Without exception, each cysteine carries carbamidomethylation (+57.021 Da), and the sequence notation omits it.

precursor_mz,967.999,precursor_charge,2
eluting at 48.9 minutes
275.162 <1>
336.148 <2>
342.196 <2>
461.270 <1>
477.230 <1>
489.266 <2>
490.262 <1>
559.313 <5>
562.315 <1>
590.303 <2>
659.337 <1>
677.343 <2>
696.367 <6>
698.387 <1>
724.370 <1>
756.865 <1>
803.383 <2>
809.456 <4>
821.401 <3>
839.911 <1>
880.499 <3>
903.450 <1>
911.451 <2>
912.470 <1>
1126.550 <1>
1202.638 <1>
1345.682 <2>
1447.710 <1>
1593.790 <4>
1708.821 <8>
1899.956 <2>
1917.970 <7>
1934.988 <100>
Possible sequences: {"IIDFTSGSAYALHGNLQK": "99%"}
Mods: none
Monoisotopic mass: 1933.9898 Da
Intensity explained: 86%
Backbone bonds with an ion: 11 of 17
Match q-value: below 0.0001
Interpreted peaks: 342.196: b3+, 461.270: a4+, 477.230: int(IDFT), 489.266: b4+, 559.313: y5+, 590.303: b5+, 659.337: b6-H2O+, 677.343: b6+, 696.367: y6+, 803.383: b8-H2O+, 809.456: y7+, 821.401: b8+, 880.499: y8+, 911.451: y17++, 1126.550: b11+, 1345.682: y13+, 1593.790: y15+, 1708.821: y16+, 1934.988: parent+

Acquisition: The peptides come from proteins digested with trypsin.